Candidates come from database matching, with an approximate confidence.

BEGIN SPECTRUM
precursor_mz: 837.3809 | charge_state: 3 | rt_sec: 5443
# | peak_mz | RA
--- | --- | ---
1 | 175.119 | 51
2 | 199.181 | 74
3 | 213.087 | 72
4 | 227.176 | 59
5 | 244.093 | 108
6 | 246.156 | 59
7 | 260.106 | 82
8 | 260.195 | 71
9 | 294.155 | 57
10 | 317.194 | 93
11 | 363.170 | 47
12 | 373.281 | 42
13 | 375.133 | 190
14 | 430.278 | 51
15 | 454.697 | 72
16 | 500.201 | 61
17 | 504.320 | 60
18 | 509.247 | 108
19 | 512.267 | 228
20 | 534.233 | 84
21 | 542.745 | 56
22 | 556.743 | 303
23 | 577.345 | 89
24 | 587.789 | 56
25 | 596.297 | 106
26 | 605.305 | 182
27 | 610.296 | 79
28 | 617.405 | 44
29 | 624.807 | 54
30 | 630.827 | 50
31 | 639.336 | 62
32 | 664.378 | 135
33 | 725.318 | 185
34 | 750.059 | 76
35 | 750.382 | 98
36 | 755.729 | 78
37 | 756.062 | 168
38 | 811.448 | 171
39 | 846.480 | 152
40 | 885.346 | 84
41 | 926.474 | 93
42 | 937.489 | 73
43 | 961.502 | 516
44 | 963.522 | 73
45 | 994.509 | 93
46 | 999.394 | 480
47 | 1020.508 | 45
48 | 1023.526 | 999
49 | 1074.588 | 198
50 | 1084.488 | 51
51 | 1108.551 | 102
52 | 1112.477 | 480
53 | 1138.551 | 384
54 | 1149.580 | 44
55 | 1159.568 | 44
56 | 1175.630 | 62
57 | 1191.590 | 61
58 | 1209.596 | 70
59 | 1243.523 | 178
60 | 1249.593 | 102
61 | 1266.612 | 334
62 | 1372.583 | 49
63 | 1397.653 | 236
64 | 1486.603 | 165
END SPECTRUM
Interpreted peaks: y1 +R at 175.12 | y2 +A at 246.16 | y3 +A at 317.19 | y4 +L at 430.28 | y5 +F at 577.35 | y6 +S at 664.38 | y7 +F at 811.45 | y8 +D at 926.47 | y9 +P at 1023.53 | y9++ at 512.27 | y10 +D at 1138.55 | y11 +Q at 1266.61 | y12 +M at 1397.65 | b3 +HGV at 294.16 | b5 +SQ at 509.25 | b6 +T at 610.30 | b7 +D at 725.32 | b8 +C(cam) at 885.35 | b9 +N at 999.39 | b9++ at 500.20 | b10 +I at 1112.48 | b10++ at 556.74 | b11 +M at 1243.52 | b13 +QD at 1486.60 | y11-NH3 at 1249.59 | y11-H2O++ at 624.81 | a10 at 1084.49 | internal-DP at 213.09 | internal-QD at 244.09 | internal-MQ at 260.11 | internal-MQD at 375.13
Potential peptides:
  HGVSQTDC(cam)NIMQDPDFSFLAAR at M+1, 90%
Chemical formula: C106H161N31O36S2 | Theoretical neutral mass: 2508.1162 Da | Explained intensity: 65%

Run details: The sample under study is from Homo sapiens. Sample conditions: strain: U2OS; extract: His10-SUMO-2 conjugate purification (denaturing). Peptides were produced with trypsin as the protease. Peptide fragmentation: HCD.